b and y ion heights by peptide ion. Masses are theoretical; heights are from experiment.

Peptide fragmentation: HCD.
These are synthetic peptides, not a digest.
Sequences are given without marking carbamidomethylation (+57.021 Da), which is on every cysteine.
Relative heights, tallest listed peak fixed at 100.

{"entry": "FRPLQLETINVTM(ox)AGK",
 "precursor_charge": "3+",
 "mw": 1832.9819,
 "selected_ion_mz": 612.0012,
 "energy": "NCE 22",
 "MZ": [147.1128, 204.1343, 275.1714, 304.1768, 311.6651, 321.6897, 368.6866, 378.2318, 422.2068, 425.2286, 442.7531, 475.7524, 493.2769, 514.3137, 523.2545, 540.2737, 549.8190, 596.8157, 606.8404, 622.3229, 642.3722, 656.3746, 706.8984, 736.3658, 755.4563, 765.9135, 780.4161, 815.9347, 844.4454, 849.4499, 884.4988, 950.4976, 985.5466, 1079.5402, 1098.6306, 1192.6241, 1212.6736],
 "rel_int": [3.0, 6.0, 8.0, 10.0, 2.0, 13.0, 5.0, 16.0, 7.0, 11.0, 34.0, 13.0, 56.0, 5.0, 50.0, 5.0, 18.0, 2.0, 25.0, 27.0, 25.0, 26.0, 3.0, 100.0, 13.0, 4.0, 2.0, 3.0, 2.0, 17.0, 17.0, 24.0, 23.0, 6.0, 7.0, 3.0, 3.0],
 "ann": ["y1", "y2", "y3", "b2", "y6(2+)", "b5(2+)", "y7(2+)", "b6(2+)", "y4", "y8(2+)", "b7(2+)", "y9(2+)", "b8(2+)", "b4", "y5", "y10(2+)", "b9(2+)", "y11(2+)", "b10(2+)", "y6", "b5", "b11(2+)", "b12(2+)", "y7", "b6", "y14(2+)", "b13(2+)", "b14(2+)", "b15(2+)", "y8", "b7", "y9", "b8", "y10", "b9", "y11", "b10"]}

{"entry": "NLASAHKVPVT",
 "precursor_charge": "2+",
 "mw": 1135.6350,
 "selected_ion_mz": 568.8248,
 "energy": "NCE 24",
 "MZ": [120.0655, 228.1343, 299.1714, 316.1867, 386.2034, 411.2350, 415.2551, 455.2613, 459.7614, 509.2956, 543.3501, 680.4090, 722.3944, 751.4461, 821.4628, 838.4781, 909.5153],
 "rel_int": [9.0, 71.0, 34.0, 95.0, 7.0, 12.0, 6.0, 39.0, 18.0, 100.0, 8.0, 21.0, 13.0, 10.0, 95.0, 27.0, 39.0],
 "ann": ["y1", "b2", "b3", "y3", "b4", "b8(2+)", "y4", "y9(2+)", "b9(2+)", "b10(2+)", "y5", "y6", "b7", "y7", "b8", "y8", "y9"]}

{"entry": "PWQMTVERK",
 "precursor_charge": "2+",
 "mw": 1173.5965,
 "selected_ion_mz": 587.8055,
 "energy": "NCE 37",
 "MZ": [147.1128, 284.1393, 303.2139, 412.1979, 432.2565, 531.3250, 632.3726, 763.4131, 891.4717, 1077.5510],
 "rel_int": [13.0, 63.0, 17.0, 21.0, 3.0, 9.0, 33.0, 84.0, 100.0, 39.0],
 "ann": ["y1", "b2", "y2", "b3", "y3", "y4", "y5", "y6", "y7", "y8"]}

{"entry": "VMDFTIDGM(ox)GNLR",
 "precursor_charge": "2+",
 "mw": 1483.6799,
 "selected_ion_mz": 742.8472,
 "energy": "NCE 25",
 "MZ": [175.1190, 231.1162, 288.2030, 346.1431, 459.2674, 493.2115, 570.2793, 594.2592, 606.3028, 627.7928, 663.3243, 693.3130, 707.3433, 778.3512, 822.3702, 891.4353, 992.4830, 1139.5514, 1197.4915, 1254.5784, 1385.6188],
 "rel_int": [9.0, 25.0, 4.0, 57.0, 11.0, 8.0, 6.0, 17.0, 3.0, 7.0, 45.0, 8.0, 6.0, 100.0, 4.0, 59.0, 67.0, 31.0, 3.0, 65.0, 4.0],
 "ann": ["y1", "b2", "y2", "b3", "y4", "b4", "y10(2+)", "b5", "y5", "y11(2+)", "y6", "y12(2+)", "b6", "y7", "b7", "y8", "y9", "y10", "b11", "y11", "y12"]}

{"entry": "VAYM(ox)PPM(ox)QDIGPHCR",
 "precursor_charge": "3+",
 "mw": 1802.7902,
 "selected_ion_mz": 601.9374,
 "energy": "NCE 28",
 "MZ": [171.1128, 285.1343, 313.6450, 334.1761, 370.1870, 481.2115, 565.2475, 569.2613, 613.7739, 626.2827, 662.3003, 735.8180, 739.3668, 817.3496, 852.8682, 854.3937, 982.4523, 1065.4380, 1323.5933],
 "rel_int": [5.0, 2.0, 3.0, 13.0, 8.0, 7.0, 1.0, 4.0, 12.0, 6.0, 100.0, 6.0, 5.0, 3.0, 1.0, 2.0, 1.0, 1.0, 2.0],
 "ann": ["b2", "y4(2+)", "y5(2+)", "b3", "y6(2+)", "b4", "y9(2+)", "y4", "y10(2+)", "y5", "y11(2+)", "y12(2+)", "y6", "y13(2+)", "y14(2+)", "y7", "y8", "b9", "y11"]}